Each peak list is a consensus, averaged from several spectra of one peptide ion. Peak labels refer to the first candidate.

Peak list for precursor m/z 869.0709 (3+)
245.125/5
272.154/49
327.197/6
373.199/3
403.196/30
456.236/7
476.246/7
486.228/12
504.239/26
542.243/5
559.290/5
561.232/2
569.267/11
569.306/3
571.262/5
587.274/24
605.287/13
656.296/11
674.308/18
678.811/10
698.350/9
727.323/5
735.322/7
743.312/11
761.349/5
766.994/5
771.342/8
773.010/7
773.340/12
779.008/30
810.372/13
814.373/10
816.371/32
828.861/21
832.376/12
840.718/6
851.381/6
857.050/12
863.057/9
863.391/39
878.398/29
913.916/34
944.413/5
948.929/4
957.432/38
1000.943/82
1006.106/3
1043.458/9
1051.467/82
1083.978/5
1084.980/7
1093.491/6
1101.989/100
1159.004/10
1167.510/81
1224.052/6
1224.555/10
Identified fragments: y4 569.306, y5 698.350, y7 944.413, y11²⁺ 678.811, y13²⁺ 771.342, y14²⁺ 828.861, y15²⁺ 878.398, y16²⁺ 913.916, y17²⁺ 957.432, y18²⁺ 1000.943, y19²⁺ 1051.467, y20²⁺ 1101.989, y21²⁺ 1167.510, y22²⁺ 1224.052, y22³⁺ 816.371, b3 272.154, b4 403.196, b5 504.239, b6 605.287, y21-NH3²⁺ 1159.004, b5-H2O 486.228, b6-H2O 587.274, b7-H2O 674.308, b9-H2O 832.376, a5 476.246, precursor-H2O³⁺ 863.057, precursor-NH3³⁺ 863.391, int IM 245.125, y22²⁺ 13C 1224.555
Top hit: SAIMTTSSAVDNAGNQIMDEEHRK
How sure: 99%
Mods: none
Chemical formula: C104H173N33O41S2
Calculated mass: 2604.1908 Da
Residues the ladder does not order: S1-A2, N12-A13, G14-I17, M18-D19, E21-K24

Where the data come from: The biological material was derived from Zea mays. Spectra were acquired by CID fragmentation.